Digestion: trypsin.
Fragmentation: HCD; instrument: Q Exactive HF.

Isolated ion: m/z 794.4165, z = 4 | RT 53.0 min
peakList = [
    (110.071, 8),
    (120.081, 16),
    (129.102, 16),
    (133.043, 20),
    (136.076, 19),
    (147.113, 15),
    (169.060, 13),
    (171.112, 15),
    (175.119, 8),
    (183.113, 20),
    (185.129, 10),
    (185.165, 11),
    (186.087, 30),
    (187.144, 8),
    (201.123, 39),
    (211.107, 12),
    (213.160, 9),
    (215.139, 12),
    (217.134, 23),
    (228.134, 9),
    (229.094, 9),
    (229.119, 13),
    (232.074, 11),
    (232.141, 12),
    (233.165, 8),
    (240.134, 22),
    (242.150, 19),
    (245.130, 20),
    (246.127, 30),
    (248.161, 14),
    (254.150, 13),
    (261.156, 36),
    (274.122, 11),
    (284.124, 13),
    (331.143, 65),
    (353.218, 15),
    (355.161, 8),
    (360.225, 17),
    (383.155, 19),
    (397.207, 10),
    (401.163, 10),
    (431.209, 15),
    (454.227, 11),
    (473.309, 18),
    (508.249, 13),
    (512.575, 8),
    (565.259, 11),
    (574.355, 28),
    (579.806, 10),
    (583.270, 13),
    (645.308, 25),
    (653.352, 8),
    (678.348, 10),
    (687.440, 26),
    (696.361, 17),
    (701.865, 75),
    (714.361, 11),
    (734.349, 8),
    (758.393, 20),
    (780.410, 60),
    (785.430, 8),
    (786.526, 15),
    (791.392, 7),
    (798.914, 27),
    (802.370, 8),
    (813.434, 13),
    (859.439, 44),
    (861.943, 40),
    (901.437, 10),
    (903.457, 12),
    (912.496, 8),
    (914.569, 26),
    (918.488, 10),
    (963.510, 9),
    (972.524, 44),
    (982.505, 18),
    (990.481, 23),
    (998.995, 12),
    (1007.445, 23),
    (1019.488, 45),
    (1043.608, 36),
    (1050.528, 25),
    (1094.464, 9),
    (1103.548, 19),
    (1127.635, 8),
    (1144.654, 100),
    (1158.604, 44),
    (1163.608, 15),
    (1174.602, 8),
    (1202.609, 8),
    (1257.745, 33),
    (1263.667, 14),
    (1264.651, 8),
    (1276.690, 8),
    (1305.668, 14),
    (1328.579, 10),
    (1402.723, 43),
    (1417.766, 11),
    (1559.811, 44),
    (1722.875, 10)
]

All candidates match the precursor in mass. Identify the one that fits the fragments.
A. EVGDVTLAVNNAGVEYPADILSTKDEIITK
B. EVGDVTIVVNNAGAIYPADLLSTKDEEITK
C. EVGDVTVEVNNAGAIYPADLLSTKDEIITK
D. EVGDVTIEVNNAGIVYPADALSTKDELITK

EVGDVTIVVNNAGAIYPADLLSTKDEEITK, choice B. Matches among the b and y ions: 6 for A, 19 for B, 4 for C and 5 for D.

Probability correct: 0.99
Peak labels:
147.11 y(1)
248.16 y(2)
734.35 y(6)
963.51 y(8)
1050.53 y(9)
1163.61 y(10)
1276.69 y(11)
696.36 y(12)++
1559.81 y(14)
780.41 y(14)++
1722.88 y(15)
861.94 y(15)++
918.49 y(16)++
982.51 y(18)++
229.12 b(2)
401.16 b(4)
714.36 b(7)
813.43 b(8)
912.50 b(9)
129.10 y(1)-H2O
211.11 b(2)-H2O
383.16 b(4)-H2O
583.27 b(6)-H2O
201.12 a(2)
242.15 int GAI
284.12 int PAD
397.21 int PADL
136.08 imm(Y)
Apparently also in the isolation window: VAC[Carbamidomethyl]ITEQVLTLVNK, 2+, precursor 794.45. Ions: b(2) 171.11, y(2) 261.16, b(3) 331.14, y(3) 360.23, y(4) 473.31, y(5) 574.36, y(6) 687.44, b(7) 802.37, b(8) 901.44, y(8) 914.57, y(9) 1043.61, y(10) 1144.65, y(11) 1257.75, y(12) 1417.77